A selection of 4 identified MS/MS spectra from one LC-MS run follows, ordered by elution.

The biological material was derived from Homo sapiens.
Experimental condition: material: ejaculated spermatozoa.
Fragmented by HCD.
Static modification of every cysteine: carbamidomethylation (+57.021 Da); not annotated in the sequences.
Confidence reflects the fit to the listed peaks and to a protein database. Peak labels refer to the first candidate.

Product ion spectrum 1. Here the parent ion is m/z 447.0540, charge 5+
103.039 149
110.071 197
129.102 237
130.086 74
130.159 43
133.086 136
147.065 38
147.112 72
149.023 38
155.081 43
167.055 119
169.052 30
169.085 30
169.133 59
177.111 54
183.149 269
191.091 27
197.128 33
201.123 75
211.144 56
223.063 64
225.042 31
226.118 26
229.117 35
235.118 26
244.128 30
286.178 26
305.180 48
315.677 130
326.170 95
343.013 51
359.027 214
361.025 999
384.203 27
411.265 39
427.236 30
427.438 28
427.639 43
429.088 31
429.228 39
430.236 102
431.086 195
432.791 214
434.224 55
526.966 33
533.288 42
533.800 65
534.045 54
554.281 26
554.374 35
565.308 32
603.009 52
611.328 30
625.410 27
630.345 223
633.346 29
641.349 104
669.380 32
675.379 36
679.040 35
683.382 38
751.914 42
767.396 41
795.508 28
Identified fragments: y1 +K = 147.112; y3 +SA = 305.180; y4 +E = 434.224; y5 +V = 533.288; y6 +P = 630.345; y6^2+ = 315.677; y7 +H = 767.396; y7^2+ = 384.203; y11^2+ = 611.328; y12^2+ +K = 675.379; y14^3+ +KT = 526.966; y15^3+ +D = 565.308; y16^3+ +I = 603.009; y17^3+ +D = 641.349; y18^3+ +I = 679.040; y19^5+ +P = 427.236; b2 +VP = 197.128; y1-18 = 129.102; y1-17 = 130.086; y2-17 = 201.123; a2 = 169.133; internal-PID = 326.170; internal-PIDID = 554.281; imm. H = 110.071; y19^5+ iso1 = 427.438; y19^5+ iso2 = 427.639
What it could be:
- VPIDIDKTKVQNIHPVESAK | very high
Mods: none
Mass error: +0.7 ppm
Cleavages seen: 14 of 19
Species: Homo sapiens
Measured neutral mass: 2230.234 Da
Stretches of unproven order: K7-T8, V10-I13, S18-A19

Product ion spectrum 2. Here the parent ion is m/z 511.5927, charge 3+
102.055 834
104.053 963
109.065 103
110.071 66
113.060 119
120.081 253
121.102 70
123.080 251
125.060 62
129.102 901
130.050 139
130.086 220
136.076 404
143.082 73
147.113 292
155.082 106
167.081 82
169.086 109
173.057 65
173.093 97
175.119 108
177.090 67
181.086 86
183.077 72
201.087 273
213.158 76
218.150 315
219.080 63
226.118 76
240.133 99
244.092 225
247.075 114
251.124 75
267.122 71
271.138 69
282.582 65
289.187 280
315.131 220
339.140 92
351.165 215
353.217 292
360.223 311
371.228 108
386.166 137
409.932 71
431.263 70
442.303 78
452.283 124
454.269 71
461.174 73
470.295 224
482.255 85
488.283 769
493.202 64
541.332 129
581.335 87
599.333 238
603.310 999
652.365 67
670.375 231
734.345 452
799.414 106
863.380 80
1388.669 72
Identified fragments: y1 +K = 147.113; y2 +A = 218.150; y3 +A = 289.187; y4 +A = 360.223; y5 +A = 431.263; y6 +G = 488.283; y7 +D = 603.310; y8 +M = 734.345; y9 +E = 863.380; b1 +[Acetyl]-S = 130.050; b3 +KL = 371.228; b4 +V = 470.295; b5 +E = 599.333; b6 +A = 670.375; b7 +E = 799.414; y1-18 = 129.102; y1-17 = 130.086; b2-18 = 240.133; b3-18 = 353.217; b4-18 = 452.283; b5-18 = 581.335; b6-18 = 652.365; a1 = 102.055; a4 = 442.303; internal-AA = 143.082; internal-DG = 173.057; internal-EA-28 = 173.093; internal-EA-18 = 183.077; internal-EA = 201.087; internal-LV = 213.158; internal-MD-28 = 219.080; internal-DGA = 244.092; internal-MD = 247.075; internal-GAAA = 271.138; internal-DGAA = 315.131; imm. M = 104.053
What it could be:
- [Acetyl]-SKLVEAEMDGAAAAK | very high
Mods: acetylation on the N-terminus
Mass error: +0.7 ppm
Cleavages seen: 13 of 14
Species: Homo sapiens
Measured neutral mass: 1531.756 Da
Stretches of unproven order: K2-L3

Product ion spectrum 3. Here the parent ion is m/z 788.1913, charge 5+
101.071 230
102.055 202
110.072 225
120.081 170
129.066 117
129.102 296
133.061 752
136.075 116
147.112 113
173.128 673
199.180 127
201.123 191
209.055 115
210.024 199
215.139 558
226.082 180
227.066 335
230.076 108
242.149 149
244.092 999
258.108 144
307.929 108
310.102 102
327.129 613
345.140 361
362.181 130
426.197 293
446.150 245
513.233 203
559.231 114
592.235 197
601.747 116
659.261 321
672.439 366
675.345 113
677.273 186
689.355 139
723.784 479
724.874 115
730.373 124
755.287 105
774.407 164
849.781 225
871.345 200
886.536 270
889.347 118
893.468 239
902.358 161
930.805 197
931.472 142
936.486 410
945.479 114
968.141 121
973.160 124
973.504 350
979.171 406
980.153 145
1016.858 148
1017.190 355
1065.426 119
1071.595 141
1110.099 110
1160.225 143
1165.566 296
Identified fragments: y1 +K = 147.112; y6 = 672.439; y8 +VN[Deamidated] = 886.536; y10 +NA = 1071.595; y23^3+ = 849.781; y24^3+ +M = 893.468; y25^3+ +E = 936.486; y26^3+ +Q = 979.171; y27^3+ +L = 1016.858; b2 +DQ = 244.092; b3 +T = 345.140; b8 = 889.347; y1-18 = 129.102; b2-18 = 226.082; b2-17 = 227.066; b3-18 = 327.129; b4-18 = 426.197; b5-18 = 513.233; b8-18 = 871.345; internal-SDNE = 446.150; imm. Q = 101.071; imm. E = 102.055; imm. Y = 136.075; y27^3+ iso1 = 1017.190
What it could be:
- DQTVSDNELQEMSNQGSKYVNKEIQNAVN[Deamidated]GVKQIK | high
Mods: deamidation on N29
Mass error: +0.8 ppm
Cleavages seen: 11 of 34
Species: Homo sapiens
Measured neutral mass: 3935.920 Da
Stretches of unproven order: D1-Q2, V4-E8, S13-Q25, N26-A27, V28-N29, G30-I34

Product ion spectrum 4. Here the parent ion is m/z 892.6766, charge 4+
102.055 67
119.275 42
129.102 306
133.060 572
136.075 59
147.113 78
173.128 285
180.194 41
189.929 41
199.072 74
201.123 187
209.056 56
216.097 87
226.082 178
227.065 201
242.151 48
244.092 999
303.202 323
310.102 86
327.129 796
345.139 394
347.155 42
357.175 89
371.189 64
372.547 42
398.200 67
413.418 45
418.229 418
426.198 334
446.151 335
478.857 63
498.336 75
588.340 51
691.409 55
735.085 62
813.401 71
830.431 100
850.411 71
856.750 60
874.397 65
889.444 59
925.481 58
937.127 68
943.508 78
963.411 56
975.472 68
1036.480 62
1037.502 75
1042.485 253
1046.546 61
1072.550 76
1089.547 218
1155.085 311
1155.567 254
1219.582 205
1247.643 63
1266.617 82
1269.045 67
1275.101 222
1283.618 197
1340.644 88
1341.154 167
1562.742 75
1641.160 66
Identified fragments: y1 +K = 147.113; y3 +GV = 303.202; y4 +N[Deamidated] = 418.229; y6 +AV = 588.340; y8 +QN = 830.431; y9 +I = 943.508; y10 +E = 1072.550; y20^2+ = 1089.547; y21^2+ +M = 1155.085; y22^2+ +E = 1219.582; y22^3+ = 813.401; y23^2+ +Q = 1283.618; y28^2+ = 1562.742; b2 +DQ = 244.092; b3 +T = 345.139; y1-18 = 129.102; y23-17^2+ = 1275.101; b2-18 = 226.082; b2-17 = 227.065; b3-18 = 327.129; b4-18 = 426.198; a2 = 216.097; internal-TV-28 = 173.128; internal-TV = 201.123; internal-LQ = 242.151; internal-NEL = 357.175; internal-ELQ = 371.189; internal-SDNE = 446.151; imm. E = 102.055; imm. Y = 136.075
What it could be:
- DQTVSDNELQEMSNQGSKYVNKEIQNAVN[Deamidated]GVK | high
Mods: deamidation on N29
Mass error: -0.6 ppm
Cleavages seen: 14 of 31
Species: Homo sapiens
Measured neutral mass: 3566.677 Da
Stretches of unproven order: D1-Q2, S5-L9, S13-K22, Q25-N26, A27-V28, G30-V31